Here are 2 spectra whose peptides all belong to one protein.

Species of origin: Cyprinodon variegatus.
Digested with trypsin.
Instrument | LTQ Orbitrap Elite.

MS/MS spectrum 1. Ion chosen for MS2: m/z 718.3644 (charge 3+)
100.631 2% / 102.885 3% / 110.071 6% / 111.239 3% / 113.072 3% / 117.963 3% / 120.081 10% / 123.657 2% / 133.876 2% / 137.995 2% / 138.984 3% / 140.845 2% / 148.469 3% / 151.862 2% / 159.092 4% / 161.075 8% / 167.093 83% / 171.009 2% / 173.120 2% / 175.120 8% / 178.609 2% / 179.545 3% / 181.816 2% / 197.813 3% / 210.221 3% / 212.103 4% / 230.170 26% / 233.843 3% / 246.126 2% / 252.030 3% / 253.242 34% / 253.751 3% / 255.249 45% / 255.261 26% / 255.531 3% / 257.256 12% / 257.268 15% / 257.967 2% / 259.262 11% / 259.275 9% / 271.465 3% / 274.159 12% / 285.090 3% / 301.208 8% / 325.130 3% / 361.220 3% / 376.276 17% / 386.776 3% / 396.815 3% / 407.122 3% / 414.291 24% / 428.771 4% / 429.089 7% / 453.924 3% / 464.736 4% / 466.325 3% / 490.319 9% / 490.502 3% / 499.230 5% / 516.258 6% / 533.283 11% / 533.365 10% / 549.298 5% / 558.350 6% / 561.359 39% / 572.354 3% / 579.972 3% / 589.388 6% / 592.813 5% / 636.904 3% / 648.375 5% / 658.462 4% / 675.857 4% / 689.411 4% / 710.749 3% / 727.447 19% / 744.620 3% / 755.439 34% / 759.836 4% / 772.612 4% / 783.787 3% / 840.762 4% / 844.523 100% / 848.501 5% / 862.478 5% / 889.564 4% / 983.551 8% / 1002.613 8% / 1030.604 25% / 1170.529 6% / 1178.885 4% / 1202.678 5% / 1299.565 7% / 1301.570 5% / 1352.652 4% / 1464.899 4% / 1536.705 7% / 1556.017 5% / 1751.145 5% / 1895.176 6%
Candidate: [+229.1629]-ALFH[+57.0215]VENSYC[+57.0215]IPNFR
Reliability: fairly confident, 90%
Peaks accounted for: imm. H (110.071), imm. F (120.081), y1 (175.120), cleaved tag (230.170), b1 (301.208), b2 (414.291), y4-17 (516.258), y4 (533.283), a3 (533.365), b7^2 (549.298), b3 (561.359), b8^2 (592.813), a4 (727.447), b4 (755.439), b6 (983.551), y9 (1170.529), y10 (1299.565)

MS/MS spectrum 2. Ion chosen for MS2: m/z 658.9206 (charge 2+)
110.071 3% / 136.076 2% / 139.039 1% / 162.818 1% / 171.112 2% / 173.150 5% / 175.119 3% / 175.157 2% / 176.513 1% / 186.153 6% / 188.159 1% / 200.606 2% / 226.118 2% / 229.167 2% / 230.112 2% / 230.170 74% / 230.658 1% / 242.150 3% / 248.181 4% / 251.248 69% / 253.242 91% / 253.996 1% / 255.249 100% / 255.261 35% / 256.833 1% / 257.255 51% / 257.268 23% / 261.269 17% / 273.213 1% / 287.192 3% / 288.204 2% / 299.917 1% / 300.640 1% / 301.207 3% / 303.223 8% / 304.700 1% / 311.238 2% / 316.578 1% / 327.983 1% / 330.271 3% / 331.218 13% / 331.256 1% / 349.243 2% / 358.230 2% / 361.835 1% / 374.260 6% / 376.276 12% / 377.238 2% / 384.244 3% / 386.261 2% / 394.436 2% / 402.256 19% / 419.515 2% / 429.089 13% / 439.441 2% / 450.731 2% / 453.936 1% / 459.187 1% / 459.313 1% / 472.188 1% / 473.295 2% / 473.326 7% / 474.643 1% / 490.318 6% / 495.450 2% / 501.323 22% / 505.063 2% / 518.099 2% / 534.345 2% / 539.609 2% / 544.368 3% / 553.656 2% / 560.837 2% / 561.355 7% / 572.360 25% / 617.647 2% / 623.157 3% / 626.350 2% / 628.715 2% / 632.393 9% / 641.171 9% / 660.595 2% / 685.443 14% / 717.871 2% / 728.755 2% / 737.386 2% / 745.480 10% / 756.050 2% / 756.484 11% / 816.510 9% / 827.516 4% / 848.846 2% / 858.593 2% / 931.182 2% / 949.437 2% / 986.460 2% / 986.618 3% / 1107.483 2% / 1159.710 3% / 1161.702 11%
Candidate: [+229.1629]-TAVALAANK[+229.1629]
Reliability: confident, 99%
Peaks accounted for: cleaved tag (230.170), internal AVA (242.150), a1 (303.223), b1 (331.218), a2 (374.260), y1 (376.276), b2-18 (384.244), b2 (402.256), y2-17 (473.295), a3 (473.326), y2 (490.318), b3 (501.323), a4 (544.368), y3 (561.355), b4 (572.360), y4 (632.393), b5 (685.443), y5 (745.480), b6 (756.484), y6 (816.510), b7 (827.516), y8 (986.618)

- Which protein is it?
  Xanthine dehydrogenase/oxidase (A0A3Q2CXN6).

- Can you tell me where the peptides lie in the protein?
  TAVALAANK (827-835), ALFHVENSYCIPNFR (898-912).

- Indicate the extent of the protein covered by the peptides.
  2% of the protein: 24 of 1346 residues.